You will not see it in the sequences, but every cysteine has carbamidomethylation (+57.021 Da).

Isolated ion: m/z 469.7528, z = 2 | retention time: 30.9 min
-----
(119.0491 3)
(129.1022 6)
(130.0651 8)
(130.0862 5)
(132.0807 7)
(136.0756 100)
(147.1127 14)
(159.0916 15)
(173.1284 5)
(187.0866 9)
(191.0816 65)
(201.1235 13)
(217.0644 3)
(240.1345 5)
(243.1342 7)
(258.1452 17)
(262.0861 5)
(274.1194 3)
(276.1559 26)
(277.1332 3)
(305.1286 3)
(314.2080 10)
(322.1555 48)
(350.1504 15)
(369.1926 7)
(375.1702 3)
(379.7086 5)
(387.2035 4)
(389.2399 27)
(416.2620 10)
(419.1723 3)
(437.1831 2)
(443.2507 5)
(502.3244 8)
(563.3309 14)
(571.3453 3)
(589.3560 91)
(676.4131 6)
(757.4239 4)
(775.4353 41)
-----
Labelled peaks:
136.0756	imm. Y
589.3560	y5
322.1555	a2
775.4353	y6
389.2399	y3
276.1559	y2
258.1452	y2-H2O
350.1504	b2
159.0916	imm. W
147.1127	y1
201.1235	internal SI
314.2080	internal SII
502.3244	y4
243.1342	internal IE
369.1926	internal WSI-H2O
129.1022	y1-H2O
173.1284	internal SI-CO
443.2507	internal SIIE
130.0862	y1-NH3
379.7086	y6-NH3++
757.4239	y6-H2O
387.2035	internal WSI
419.1723	b3-H2O
274.1194	internal WS
571.3453	y5-H2O
437.1831	b3
Suggested sequence: YWSIIEK (99%)
PTMs: none | Chemical formula: C46H67N9O12 | Monoisotopic mass: 937.4909 Da | Error: +0.1 ppm | Explained intensity: 77% | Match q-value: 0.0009 | Protein: Acetate--CoA ligase (acsA2, A0A0D8FRT3) | Location: 343-349 | Species: Ferrimicrobium acidiphilum | Neutral mass: 937.491 Da | Residues whose order the peaks leave open: none

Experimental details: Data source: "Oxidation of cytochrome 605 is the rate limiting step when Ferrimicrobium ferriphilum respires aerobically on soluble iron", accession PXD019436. The sample under study is from Ferrimicrobium acidiphilum DSM 19497. Recorded for this sample: run type: fraction series; strain: DSM 19497; material: cells; fraction: basic reverse phase fraction 11. Peptides were generated by digestion with trypsin. Fragmentation by HCD; spectra measured on Orbitrap Fusion.